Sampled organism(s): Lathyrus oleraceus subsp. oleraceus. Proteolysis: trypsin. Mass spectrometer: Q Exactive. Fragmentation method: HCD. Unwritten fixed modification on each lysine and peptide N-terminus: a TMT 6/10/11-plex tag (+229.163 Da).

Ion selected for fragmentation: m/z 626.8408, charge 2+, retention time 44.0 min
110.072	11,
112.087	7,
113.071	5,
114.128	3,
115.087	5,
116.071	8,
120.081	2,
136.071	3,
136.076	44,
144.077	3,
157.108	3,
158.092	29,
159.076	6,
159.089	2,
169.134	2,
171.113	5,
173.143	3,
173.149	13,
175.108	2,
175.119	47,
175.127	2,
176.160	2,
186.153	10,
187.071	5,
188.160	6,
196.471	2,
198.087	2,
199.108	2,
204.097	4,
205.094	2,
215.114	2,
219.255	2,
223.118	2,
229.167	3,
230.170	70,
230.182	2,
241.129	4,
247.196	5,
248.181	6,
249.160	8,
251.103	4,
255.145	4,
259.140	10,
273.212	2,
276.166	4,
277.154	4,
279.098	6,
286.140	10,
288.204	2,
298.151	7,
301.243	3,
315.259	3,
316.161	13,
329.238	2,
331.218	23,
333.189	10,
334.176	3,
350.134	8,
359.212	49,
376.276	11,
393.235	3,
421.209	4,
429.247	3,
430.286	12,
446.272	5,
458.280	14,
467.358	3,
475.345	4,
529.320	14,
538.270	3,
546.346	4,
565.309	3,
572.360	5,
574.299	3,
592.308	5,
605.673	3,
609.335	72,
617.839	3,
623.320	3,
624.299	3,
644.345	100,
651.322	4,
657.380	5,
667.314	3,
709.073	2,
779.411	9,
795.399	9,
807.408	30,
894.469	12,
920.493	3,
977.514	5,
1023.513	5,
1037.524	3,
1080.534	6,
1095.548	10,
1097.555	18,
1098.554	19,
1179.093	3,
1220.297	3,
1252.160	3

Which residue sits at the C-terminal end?
Arginine (R)

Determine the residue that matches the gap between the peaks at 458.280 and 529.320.
The step is 71.040; alanine (A) has residue mass 71.037 and matches it.

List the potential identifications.
EVADYLGTR - near certain, 99%

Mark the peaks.
y1 at 175.12, y2 at 276.17, y3 at 333.19, y4 at 446.27, y5 at 609.34, y7 at 795.40, y8 at 894.47, b1 at 359.21, b2 at 458.28, b3 at 529.32, b4 at 644.35, b5 at 807.41, b6 at 920.49, b7 at 977.51, y1-H2O at 157.11, y1-NH3 at 158.09, y2-NH3 at 259.14, y3-NH3 at 316.16, y4-NH3 at 429.25, y5-NH3 at 592.31, a1 at 331.22, a2 at 430.29, a5 at 779.41, parent-H2O(2+) at 617.84, int. GT at 159.08, int. VA at 171.11, int. AD at 187.07, int. YL-CO at 249.16, int. DY-CO at 251.10, int. YL at 277.15, int. DY at 279.10, int. VAD at 286.14, int. YLG at 334.18, int. ADY at 350.13, immonium R-NH3 at 112.09, immonium Y at 136.08, intact tag at 230.17

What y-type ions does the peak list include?
y1, y2, y3, y4, y5, y7 and y8.

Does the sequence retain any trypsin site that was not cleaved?
Zero missed sites.

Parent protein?
Asparagine synthetase [glutamine-hydrolyzing] (KIW84_052709, A0A9D5ACB3, Pisum sativum), residues 280 to 288.